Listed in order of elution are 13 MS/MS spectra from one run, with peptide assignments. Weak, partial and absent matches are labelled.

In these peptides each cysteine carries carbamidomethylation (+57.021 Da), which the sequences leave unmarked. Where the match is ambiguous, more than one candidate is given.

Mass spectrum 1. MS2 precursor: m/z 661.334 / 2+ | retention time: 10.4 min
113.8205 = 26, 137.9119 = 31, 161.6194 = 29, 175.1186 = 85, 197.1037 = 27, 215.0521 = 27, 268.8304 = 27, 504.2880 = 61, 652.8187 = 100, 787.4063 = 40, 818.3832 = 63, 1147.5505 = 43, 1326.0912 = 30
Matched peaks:
y1 +R 175.1186
y4 +SNK 504.2880
y7 +PAD 787.4063
b8 818.3832
b11 +SNK 1147.5505
b2-NH3 197.1037
p-NH3^2 652.8187
Putative peptide: GRGYTPADSNKR
Match confidence: 0.90
Other possibilities: nothing close
Mods: none; Order not fixed by the main ion series: G1-T5, P6-D8, S9-K11

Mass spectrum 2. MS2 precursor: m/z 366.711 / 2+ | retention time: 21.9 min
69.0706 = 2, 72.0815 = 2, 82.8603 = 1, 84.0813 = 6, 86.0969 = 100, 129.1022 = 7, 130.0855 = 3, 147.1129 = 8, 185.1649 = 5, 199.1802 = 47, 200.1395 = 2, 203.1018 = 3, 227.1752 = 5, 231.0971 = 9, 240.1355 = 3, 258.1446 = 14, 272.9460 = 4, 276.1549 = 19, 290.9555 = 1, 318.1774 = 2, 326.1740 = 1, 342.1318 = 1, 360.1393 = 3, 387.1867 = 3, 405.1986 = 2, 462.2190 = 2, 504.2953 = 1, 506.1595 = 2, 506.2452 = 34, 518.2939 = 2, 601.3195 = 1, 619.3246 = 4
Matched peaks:
y6 619.3246
b3 +LSG 258.1446
y6-H2O 601.3195
b3-H2O 240.1355
Imm-L/I 86.0969
Putative peptide: LSGGSRR
Match confidence: 0.70
Other possibilities: none of these, 0.30

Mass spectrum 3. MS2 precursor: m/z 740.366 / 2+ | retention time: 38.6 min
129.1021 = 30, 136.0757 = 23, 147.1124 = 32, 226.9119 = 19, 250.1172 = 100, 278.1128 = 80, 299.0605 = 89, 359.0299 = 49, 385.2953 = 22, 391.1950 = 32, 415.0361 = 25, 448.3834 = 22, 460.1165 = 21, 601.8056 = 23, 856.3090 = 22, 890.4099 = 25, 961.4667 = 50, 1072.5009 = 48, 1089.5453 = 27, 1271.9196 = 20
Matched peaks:
y1 +K 147.1124
y8 961.4667
y10^2 +IQ 601.8056
b2 +NY 278.1128
b3 +I 391.1950
y1-H2O 129.1021
y9-NH3 1072.5009
a2 250.1172
Imm-Y 136.0757
Putative peptide: NYIQASHQEYVK
Match confidence: 0.90
Other possibilities: nothing close
Mods: none; Order not fixed by the main ion series: N1-Y2, A5-V11

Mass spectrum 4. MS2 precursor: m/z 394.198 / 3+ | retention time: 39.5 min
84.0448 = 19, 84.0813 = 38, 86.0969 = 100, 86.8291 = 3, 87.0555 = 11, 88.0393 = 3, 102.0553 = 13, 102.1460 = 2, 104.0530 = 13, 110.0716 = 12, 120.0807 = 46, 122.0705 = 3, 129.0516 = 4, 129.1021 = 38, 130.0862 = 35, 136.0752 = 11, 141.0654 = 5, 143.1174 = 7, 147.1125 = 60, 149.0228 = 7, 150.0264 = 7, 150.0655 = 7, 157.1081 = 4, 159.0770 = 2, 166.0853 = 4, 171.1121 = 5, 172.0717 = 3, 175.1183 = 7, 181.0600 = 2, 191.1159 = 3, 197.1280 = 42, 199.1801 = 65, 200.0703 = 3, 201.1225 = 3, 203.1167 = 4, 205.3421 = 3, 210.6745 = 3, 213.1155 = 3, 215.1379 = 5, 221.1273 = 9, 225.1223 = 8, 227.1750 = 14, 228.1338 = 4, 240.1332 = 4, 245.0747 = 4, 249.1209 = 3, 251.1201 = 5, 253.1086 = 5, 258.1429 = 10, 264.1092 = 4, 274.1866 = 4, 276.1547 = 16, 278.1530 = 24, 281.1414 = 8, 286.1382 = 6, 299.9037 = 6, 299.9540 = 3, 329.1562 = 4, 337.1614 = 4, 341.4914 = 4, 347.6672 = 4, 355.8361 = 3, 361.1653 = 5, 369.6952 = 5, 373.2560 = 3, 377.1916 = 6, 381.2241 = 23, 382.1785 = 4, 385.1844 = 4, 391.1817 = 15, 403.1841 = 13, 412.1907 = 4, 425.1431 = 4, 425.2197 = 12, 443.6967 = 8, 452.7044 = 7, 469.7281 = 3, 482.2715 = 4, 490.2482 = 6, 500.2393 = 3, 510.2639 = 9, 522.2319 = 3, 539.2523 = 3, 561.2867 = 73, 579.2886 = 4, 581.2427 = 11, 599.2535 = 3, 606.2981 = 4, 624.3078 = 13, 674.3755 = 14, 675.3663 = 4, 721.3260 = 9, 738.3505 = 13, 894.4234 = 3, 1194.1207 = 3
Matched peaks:
y1 +K 147.1125
y2 +M 278.1530
y3 +F 425.2197
y3^2 213.1155
y7^2 469.7281
y1-H2O 129.1021
y1-NH3 130.0862
y4-NH3 522.2319
b2-H2O 225.1223
b3-H2O 381.2241
b3-H2O^2 191.1159
b4-H2O 510.2639
b5-H2O 624.3078
b6-H2O 738.3505
a1 102.0553
a2 215.1379
Imm-E-H2O 84.0448
Imm-K-NH3 84.0813
Imm-L/I 86.0969
Imm-N 87.0555
Imm-M 104.0530
Imm-F 120.0807
Putative peptide: ELRENNFMK
Match confidence: 0.99
Other possibilities: nothing close
Mods: none; Order not fixed by the main ion series: E1-L2, R3-N6

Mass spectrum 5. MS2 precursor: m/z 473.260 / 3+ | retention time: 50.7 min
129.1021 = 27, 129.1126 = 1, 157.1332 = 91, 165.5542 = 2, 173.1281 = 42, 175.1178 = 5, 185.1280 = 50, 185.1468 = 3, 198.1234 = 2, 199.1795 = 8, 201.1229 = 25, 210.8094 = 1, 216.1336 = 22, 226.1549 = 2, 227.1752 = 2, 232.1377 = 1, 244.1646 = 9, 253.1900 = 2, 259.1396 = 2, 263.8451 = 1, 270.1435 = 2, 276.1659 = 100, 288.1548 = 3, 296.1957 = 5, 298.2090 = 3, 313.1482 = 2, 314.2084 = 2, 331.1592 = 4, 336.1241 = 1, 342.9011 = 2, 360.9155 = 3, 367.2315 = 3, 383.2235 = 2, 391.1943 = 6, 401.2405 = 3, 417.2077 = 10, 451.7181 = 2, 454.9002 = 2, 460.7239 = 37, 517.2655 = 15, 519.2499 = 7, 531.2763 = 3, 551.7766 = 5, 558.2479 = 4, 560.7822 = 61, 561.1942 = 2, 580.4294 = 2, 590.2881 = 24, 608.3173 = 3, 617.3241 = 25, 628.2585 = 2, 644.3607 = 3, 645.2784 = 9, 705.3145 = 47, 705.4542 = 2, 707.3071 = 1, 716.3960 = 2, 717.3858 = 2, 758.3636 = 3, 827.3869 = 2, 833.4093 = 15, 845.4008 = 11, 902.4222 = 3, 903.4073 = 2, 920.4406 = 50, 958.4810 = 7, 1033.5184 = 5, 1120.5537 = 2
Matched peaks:
y1 +R 175.1178
y2 +T 276.1659
y3 +D 391.1943
y4 +Q 519.2499
y5 +A 590.2881
y6 +D 705.3145
y7 +K 833.4093
y7^2 417.2077
y8 +S 920.4406
y8^2 460.7239
y9 +I 1033.5184
y9^2 517.2655
y10 +S 1120.5537
y10^2 560.7822
y11^2 +I 617.3241
b2 +AL 185.1280
b3 +I 298.2090
y2-NH3 259.1396
y8-H2O 902.4222
y8-NH3 903.4073
y8-H2O^2 451.7181
y10-H2O^2 551.7766
y11-H2O^2 608.3173
b4-H2O 367.2315
a2 157.1332
internal-IS-CO 173.1281
internal-SK-H2O 198.1234
internal-LI-CO 199.1795
internal-IS 201.1229
internal-SK 216.1336
internal-LI 227.1752
internal-SIS-H2O 270.1435
internal-SIS 288.1548
internal-LIS-H2O 296.1957
internal-SKD-H2O 313.1482
internal-LIS 314.2084
internal-SKD 331.1592
internal-ISIS 401.2405
Imm-R 129.1126
Putative peptide: ALISISKDAQDTR
Match confidence: 0.99
Other possibilities: nothing close
Mods: none; Order not fixed by the main ion series: A1-L2

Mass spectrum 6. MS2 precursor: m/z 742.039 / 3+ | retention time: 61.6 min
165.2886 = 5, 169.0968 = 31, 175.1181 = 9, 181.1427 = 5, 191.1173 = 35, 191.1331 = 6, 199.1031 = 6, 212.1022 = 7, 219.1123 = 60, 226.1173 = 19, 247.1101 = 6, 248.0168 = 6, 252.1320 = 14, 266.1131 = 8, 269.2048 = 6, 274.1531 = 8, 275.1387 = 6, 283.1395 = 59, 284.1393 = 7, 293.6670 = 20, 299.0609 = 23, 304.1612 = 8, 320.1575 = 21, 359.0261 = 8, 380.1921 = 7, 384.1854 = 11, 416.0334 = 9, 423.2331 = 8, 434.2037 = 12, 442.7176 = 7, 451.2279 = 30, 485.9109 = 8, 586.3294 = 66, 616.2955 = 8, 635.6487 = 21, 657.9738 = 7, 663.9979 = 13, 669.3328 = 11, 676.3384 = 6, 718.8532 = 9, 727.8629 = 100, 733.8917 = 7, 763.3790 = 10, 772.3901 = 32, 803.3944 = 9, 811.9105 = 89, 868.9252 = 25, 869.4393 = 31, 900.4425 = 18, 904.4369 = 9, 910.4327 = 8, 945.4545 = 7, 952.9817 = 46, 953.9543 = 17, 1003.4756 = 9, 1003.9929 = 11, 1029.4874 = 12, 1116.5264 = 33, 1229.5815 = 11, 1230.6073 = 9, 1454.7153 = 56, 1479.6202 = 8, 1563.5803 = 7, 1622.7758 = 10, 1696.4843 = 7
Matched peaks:
y1 +R 175.1181
y2 +E 304.1612
y5 +PGK 586.3294
y5^2 293.6670
y7 +GE 772.3901
y8 +Q 900.4425
y9 +E 1029.4874
y10 +S 1116.5264
y11 +L 1229.5815
y13 +PQ 1454.7153
y13^2 727.8629
y14^2 +A 763.3790
y15 +P 1622.7758
y15^2 811.9105
y16^2 +N 868.9252
y17^2 +A 904.4369
y18^2 +P 952.9817
y18^3 635.6487
y19^2 +T 1003.4756
y19^3 669.3328
b2 +FA 219.1123
b3 +T 320.1575
y13-H2O^2 718.8532
y15-NH3^2 803.3944
a2 191.1173
internal-PA 169.0968
internal-NP 212.1022
internal-PQ 226.1173
internal-PAN 283.1395
internal-PANP 380.1921
internal-TPAN 384.1854
internal-PANPA 451.2279
Putative peptide: FATPANPAPQLSEQGEPGKER
Match confidence: 0.99
Other possibilities: nothing close
Mods: none; Order not fixed by the main ion series: F1-A2, P9-Q10, G15-E16, P17-K19

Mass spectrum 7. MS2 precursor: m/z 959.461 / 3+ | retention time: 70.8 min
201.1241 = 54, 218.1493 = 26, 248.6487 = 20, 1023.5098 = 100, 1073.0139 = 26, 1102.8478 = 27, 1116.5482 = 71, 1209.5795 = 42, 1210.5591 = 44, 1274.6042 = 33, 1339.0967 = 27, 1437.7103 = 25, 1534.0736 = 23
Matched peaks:
y2 +KA 218.1493
y19^2 1023.5098
y21^2 +SV 1116.5482
y23^2 +GE 1209.5795
b2 +SL 201.1241
Putative peptide: SLEEGESVSFDVEQGQRGPQASNVQKA
Match confidence: 0.60
Other possibilities: none of these, 0.40

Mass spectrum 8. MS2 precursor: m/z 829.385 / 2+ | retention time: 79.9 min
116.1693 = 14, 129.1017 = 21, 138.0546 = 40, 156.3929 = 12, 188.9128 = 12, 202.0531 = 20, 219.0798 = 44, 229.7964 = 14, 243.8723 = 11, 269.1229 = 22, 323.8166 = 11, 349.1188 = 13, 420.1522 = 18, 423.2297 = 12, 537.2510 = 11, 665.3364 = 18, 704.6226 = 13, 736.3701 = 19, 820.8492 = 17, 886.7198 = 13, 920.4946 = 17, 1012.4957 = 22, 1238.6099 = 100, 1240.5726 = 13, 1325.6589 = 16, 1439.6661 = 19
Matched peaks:
y3 +FTR 423.2297
y5 +NQ 665.3364
y6 +A 736.3701
y8 +YI 1012.4957
y10 +PE 1238.6099
y11 +S 1325.6589
y12 +N 1439.6661
b2 +AM[Oxidation] 219.0798
b4 +NS 420.1522
b3-CH4SO 269.1229
internal-M[Oxidation]NS 349.1188
Putative peptide: AM[Oxidation]NSPEYIANQFTR
Match confidence: 0.90
Other possibilities: nothing close
Mods: oxidation on M2; Order not fixed by the main ion series: A1-M2, P5-E6, Y7-I8, N10-Q11, F12-R14

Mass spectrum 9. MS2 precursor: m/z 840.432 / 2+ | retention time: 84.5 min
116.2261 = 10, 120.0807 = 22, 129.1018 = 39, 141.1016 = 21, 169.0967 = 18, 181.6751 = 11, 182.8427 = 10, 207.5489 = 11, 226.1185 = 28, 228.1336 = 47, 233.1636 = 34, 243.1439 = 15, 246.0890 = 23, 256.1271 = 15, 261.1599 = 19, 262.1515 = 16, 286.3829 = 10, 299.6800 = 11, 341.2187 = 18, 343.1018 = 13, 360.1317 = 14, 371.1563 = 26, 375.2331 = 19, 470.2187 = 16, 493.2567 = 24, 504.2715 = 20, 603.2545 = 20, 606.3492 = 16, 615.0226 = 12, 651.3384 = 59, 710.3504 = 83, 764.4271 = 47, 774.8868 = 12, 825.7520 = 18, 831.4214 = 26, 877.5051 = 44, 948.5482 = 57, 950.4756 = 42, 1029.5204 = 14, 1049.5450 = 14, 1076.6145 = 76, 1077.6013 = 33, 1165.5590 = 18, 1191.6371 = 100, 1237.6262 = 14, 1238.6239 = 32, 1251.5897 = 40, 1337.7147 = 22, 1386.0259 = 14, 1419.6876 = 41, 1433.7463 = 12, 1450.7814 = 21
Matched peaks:
y5 493.2567
y6 +I 606.3492
y9 +SEQ 950.4756
y10 +V 1049.5450
y12 +SD 1251.5897
y14 +PA 1419.6876
y14^2 710.3504
b2 +IF 261.1599
y1-H2O 129.1018
y15-H2O^2 774.8868
a2 233.1636
p-H2O^2 831.4214
internal-PAS 256.1271
internal-PASD 371.1563
Imm-F 120.0807
Putative peptide: IFPASDVSEQISTASK
Match confidence: 0.90
Other possibilities: nothing close
Mods: none; Order not fixed by the main ion series: I1-F2, P3-A4, S5-D6, S8-Q10, S12-K16
Looks chimeric with: MNNKDQALIFELSR (2+), giving b2 246.0890, y2 262.1515, b3 360.1317, y3 375.2331, b5 603.2545, y6 764.4271, y8 948.5482, y10 1191.6371

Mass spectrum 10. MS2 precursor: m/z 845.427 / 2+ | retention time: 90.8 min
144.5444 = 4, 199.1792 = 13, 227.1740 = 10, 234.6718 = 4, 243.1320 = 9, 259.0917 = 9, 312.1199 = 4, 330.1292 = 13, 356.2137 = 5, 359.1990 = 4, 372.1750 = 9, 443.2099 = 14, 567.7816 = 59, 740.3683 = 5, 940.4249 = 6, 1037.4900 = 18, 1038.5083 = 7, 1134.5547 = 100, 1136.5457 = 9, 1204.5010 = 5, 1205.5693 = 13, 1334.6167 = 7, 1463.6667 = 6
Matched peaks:
y3 +SPR 359.1990
y6 +FYA 740.3683
y9 +PAE 1037.4900
y10 +P 1134.5547
y10^2 567.7816
y11 +A 1205.5693
y12 +E 1334.6167
y13 +E 1463.6667
b2 +IL 227.1740
b3 +E 356.2137
a2 199.1792
internal-LE 243.1320
internal-EE 259.0917
internal-EEA 330.1292
internal-LEE 372.1750
internal-LEEA 443.2099
Putative peptide: ILEEAPPAEFYASPR
Match confidence: 0.90
Other possibilities: nothing close
Mods: none; Order not fixed by the main ion series: P7-E9, F10-A12, S13-R15

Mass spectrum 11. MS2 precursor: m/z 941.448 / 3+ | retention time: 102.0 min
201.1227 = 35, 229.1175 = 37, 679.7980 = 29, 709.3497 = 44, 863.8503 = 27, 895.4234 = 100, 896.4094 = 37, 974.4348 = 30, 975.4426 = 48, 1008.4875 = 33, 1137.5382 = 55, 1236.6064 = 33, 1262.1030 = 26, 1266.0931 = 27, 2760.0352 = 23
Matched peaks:
y6 709.3497
y8 +GE 895.4234
y9 +I 1008.4875
y10 +E 1137.5382
y11 +V 1236.6064
y23^2 1262.1030
b2 +EV 229.1175
b13^2 679.7980
a2 201.1227
Putative peptide: EVAPVTM[Oxidation]GHEFSGEVVEIGEGVENYK
Match confidence: 0.90
Other possibilities: nothing close
Mods: oxidation on M7; Order not fixed by the main ion series: E1-V2, P4-G13, E14-V15, G19-E20, G21-K26

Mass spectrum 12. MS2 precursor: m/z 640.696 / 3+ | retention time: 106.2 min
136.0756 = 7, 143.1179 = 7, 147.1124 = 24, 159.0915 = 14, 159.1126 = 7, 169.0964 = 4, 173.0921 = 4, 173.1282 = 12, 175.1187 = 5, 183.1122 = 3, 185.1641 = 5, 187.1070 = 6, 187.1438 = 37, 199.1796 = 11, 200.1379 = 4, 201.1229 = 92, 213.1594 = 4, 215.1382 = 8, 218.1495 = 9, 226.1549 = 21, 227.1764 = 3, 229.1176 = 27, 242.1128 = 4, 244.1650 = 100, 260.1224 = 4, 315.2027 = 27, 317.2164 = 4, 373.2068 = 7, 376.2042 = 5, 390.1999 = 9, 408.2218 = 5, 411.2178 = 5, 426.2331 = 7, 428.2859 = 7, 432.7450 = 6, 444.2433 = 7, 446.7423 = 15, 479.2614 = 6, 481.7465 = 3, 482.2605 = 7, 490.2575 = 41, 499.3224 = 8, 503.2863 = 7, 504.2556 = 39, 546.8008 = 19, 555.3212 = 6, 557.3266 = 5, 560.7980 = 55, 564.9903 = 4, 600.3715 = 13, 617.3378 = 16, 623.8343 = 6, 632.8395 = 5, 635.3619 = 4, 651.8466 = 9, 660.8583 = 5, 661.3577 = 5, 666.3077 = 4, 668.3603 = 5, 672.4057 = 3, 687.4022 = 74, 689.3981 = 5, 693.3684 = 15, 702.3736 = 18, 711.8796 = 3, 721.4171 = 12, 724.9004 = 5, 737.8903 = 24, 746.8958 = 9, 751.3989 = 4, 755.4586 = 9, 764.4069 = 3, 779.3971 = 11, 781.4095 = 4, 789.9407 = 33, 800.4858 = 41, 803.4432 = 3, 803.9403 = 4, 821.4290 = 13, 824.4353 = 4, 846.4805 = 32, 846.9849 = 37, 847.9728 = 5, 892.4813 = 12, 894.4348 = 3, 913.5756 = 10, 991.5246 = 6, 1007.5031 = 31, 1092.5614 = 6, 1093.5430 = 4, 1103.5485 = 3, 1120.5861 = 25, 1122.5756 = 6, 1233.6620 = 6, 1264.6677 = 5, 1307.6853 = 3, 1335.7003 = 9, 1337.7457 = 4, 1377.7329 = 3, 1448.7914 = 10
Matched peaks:
y1 +K 147.1124
y2 +P 244.1650
y3 +A 315.2027
y4 +L 428.2859
y5 +A 499.3224
y6 +T 600.3715
y7 +S 687.4022
y8 +I 800.4858
y9 +L 913.5756
y13^2 721.4171
y14^2 +H 789.9407
y15^2 +L 846.4805
b2 +DI 229.1176
b4 +LH 479.2614
b5 +R 635.3619
b6 +E 764.4069
b7 +G 821.4290
b7^2 411.2178
b8 +W 1007.5031
b8^2 504.2556
b9 +L 1120.5861
b9^2 560.7980
b10 +I 1233.6620
b10^2 617.3378
b11^2 +S 660.8583
b13^2 +TA 746.8958
b14^2 +L 803.4432
y2-H2O 226.1549
b11-H2O^2 651.8466
b12-H2O^2 702.3736
b13-H2O^2 737.8903
a2 201.1229
internal-AP 169.0964
internal-TA 173.0921
internal-IL-CO 199.1796
internal-IL 227.1764
internal-STA-H2O 242.1128
internal-STA 260.1224
internal-ISTA 373.2068
Imm-W 159.0915
b11^2 M+1 661.3577
b14^2 M+1 803.9403
y15^2 M+1 846.9849
Putative peptide: DILHREGWLISTALAPK
Match confidence: 0.99
Other possibilities: nothing close
Mods: none; Order not fixed by the main ion series: D1-I2

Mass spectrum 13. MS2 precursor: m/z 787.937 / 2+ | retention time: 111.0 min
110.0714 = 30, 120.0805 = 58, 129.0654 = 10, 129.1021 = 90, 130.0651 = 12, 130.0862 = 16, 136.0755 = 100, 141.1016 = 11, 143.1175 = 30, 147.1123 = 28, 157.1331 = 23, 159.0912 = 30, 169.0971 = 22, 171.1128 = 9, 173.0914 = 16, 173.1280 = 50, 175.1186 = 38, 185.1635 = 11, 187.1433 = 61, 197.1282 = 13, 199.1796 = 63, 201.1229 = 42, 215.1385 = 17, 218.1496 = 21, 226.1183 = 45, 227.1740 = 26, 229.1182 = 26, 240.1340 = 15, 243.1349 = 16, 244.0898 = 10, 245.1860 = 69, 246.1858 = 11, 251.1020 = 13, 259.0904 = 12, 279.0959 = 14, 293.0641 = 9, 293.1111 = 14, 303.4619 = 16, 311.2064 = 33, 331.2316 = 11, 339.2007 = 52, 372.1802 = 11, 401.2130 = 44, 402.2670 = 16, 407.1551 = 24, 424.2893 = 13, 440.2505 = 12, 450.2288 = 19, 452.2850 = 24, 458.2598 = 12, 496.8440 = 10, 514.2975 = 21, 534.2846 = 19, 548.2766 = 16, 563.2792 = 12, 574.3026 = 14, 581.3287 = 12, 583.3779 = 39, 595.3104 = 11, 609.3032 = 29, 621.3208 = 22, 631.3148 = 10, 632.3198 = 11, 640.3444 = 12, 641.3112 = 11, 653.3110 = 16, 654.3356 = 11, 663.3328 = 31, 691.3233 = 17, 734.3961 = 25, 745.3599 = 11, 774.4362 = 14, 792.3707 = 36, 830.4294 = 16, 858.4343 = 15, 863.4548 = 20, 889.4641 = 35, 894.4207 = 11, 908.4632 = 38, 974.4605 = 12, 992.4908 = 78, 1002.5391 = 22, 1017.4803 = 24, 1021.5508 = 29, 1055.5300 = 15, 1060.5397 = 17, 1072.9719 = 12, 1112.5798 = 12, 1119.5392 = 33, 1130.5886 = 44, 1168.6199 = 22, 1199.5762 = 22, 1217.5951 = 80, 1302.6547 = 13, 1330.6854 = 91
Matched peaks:
y2 +IL 245.1860
y6 583.3779
b2 +TV 201.1229
b4 +KE 458.2598
b5 +Y 621.3208
b6 +L 734.3961
b7 +E 863.4548
b8 +E 992.4908
b11 +PAG 1217.5951
b11^2 609.3032
b12 +L 1330.6854
y2-H2O 227.1740
b3-H2O 311.2064
b4-H2O 440.2505
b11-H2O 1199.5762
a2 173.1280
internal-PAG 226.1183
internal-PAGL 339.2007
internal-PAGLI 452.2850
Imm-Y 136.0755
Putative peptide: TVKEYLEEPAGLIL
Match confidence: 0.99
Other possibilities: nothing close
Mods: none; Order not fixed by the main ion series: T1-V2, K3-E4, P9-G11
Looks chimeric with: YDQFIDEYVALAK (2+), giving y1 147.1123, y2 218.1496, b2 279.0959, y3 331.2316, y4 402.2670, b3 407.1551, y9 1021.5508, y10 1168.6199

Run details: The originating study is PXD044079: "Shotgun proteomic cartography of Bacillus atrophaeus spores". Sample source (organism): Bacillus atrophaeus ATCC 9372. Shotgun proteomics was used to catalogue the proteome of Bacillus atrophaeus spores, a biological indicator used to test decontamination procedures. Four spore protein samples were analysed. Spore proteins briefly migrated on SDS-PAGE, excised as a single band, trypsin digested, and analysed by LC-MS/MS on a Q Exactive HF. Recorded for this sample: strain: ATCC 9372; material: spores; extract: SDS-PAGE single band, trypsin digest. The peptides come from proteins digested with trypsin. Instrument used: Q Exactive HF.